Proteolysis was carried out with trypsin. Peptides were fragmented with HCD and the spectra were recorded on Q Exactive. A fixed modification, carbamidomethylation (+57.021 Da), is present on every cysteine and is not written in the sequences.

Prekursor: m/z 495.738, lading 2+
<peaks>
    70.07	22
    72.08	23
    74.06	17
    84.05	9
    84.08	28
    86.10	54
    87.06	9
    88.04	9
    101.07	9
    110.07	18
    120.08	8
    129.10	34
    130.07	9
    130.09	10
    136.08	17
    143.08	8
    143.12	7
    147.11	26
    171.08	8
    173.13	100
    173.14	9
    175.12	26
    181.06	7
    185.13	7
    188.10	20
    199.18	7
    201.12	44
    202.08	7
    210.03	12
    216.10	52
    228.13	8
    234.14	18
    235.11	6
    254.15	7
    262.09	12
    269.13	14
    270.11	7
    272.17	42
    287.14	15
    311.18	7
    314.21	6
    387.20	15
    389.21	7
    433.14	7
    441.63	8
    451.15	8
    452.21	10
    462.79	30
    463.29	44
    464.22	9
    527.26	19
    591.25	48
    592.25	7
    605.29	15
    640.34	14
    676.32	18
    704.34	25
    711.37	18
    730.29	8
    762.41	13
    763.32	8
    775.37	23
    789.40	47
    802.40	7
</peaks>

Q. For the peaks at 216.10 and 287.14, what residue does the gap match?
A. The gap comes to 71.04. The residue that fits is alanine (A), residue mass 71.04.

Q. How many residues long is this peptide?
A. 9 amino acid residues.

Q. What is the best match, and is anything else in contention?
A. NTAIGM(+15.99)PDR
Conf.: 0.99
Next best: none

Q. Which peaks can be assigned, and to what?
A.
imm P	70.07
imm T	74.06
imm L/I	86.10
a1	87.06
imm D	88.04
y1	175.12
a2	188.10
b2	216.10
b3-H2O	269.13
b3-NH3	270.11
b3	287.14
y3	387.20
y5-CH4SO	527.26
y5	591.25
y6-CH4SO	640.34
y6	704.34
y7-CH4SO	711.37
y7	775.37

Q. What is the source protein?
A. Probable ATP-dependent RNA helicase DHR2 (DHR2, P36009), residues 656 to 664.

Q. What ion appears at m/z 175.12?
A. For m/z 175.12, the assignment is y1: the last residue (R), charge 1+.